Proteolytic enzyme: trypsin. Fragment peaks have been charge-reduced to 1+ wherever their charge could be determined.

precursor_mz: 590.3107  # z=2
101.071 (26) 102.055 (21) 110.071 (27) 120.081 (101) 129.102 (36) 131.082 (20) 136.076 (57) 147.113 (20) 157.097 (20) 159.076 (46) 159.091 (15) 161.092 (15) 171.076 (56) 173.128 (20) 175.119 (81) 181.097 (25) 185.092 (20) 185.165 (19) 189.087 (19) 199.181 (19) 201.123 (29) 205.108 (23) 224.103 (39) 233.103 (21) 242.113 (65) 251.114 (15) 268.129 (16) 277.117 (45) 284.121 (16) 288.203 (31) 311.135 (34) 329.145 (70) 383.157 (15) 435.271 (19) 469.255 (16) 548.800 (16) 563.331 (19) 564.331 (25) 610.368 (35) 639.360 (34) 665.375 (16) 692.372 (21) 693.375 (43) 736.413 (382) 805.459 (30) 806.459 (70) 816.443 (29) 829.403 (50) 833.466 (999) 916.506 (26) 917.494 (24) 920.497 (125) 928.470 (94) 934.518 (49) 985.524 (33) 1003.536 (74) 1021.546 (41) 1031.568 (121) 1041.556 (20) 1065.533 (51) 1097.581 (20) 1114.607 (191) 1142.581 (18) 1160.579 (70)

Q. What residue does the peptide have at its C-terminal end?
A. It is arginine (R).

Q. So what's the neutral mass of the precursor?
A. 1178.607 Da, from (m/z − 1.00728) × 2.

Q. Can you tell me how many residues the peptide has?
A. 11 residues in total.

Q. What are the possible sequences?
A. ASTSPPGLFFR - almost certain, 99%

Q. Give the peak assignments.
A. 833.466 (y7+), 736.413 (y6+), 920.497 (y8+), 120.081 (immonium F), 175.119 (y1+), 1003.536 (y9-H2O+), 329.145 (b4-H2O+), 242.113 (b3-H2O+), 171.076 (int(ST-H2O)), 159.076 (b2+), 1021.546 (y9+), 639.360 (y5+), 816.443 (y7-NH3+), 564.331 (y4-H2O+), 185.092 (int(SP)), 157.097 (int(SP-CO)), 131.082 (a2+), 189.087 (int(ST)), 469.255 (y3+), 161.092 (int(ST-CO))

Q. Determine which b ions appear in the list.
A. b2.

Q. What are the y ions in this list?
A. y1, y3, y5, y6, y7, y8 and y9.